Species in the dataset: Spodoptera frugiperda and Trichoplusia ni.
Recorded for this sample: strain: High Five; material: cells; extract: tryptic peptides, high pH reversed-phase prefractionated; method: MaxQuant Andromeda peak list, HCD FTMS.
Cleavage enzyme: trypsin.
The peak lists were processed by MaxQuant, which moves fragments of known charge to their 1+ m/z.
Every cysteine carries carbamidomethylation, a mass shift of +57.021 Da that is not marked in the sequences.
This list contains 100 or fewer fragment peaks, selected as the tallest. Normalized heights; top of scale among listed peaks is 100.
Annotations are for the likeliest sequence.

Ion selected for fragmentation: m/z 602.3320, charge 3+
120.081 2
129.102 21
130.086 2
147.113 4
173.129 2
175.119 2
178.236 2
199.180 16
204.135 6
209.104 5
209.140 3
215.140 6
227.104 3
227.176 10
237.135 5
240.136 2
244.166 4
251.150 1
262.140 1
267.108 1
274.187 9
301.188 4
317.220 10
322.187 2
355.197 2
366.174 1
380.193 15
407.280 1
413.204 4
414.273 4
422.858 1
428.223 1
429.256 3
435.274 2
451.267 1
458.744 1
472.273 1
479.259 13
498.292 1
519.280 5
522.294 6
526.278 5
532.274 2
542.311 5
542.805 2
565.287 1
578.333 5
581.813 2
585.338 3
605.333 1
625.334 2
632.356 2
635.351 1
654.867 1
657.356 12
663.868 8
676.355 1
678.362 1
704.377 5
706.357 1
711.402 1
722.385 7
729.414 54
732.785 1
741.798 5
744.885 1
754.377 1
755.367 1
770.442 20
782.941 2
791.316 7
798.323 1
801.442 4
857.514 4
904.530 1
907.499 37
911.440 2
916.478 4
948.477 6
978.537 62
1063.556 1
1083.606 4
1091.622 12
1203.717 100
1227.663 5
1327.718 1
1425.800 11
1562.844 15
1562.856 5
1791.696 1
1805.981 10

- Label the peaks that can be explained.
  129.102 → y(1)-H2O
130.086 → y(1)-NH3
147.113 → y(1)
204.135 → y(2)
215.140 → a(2)
240.136 → b(4)++
317.220 → y(3)
355.197 → int(PEK)
380.193 → b(3)
413.204 → int(PLSD)
429.256 → y(8)++
451.267 → a(4)
479.259 → b(4)
519.280 → y(5)
542.311 → y(10)++
578.333 → b(5)
605.333 → y(12)-H2O++
632.356 → y(6)
635.351 → b(6)
654.867 → y(13)-H2O++
663.868 → y(13)++
678.362 → b(13)-H2O++
704.377 → b(7)-H2O
711.402 → y(7)-H2O
722.385 → b(7)
729.414 → y(7)
744.885 → b(14)++
801.442 → b(15)++
857.514 → y(8)
948.477 → b(9)
1083.606 → y(10)
1227.663 → y(12)
1425.800 → y(14)
1562.856 → y(15)

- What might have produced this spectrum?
  1) LEHVVGSPEKPLSDLGK - 99%

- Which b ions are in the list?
  b3, b4, b5, b6, b7, b9, b14 and b15.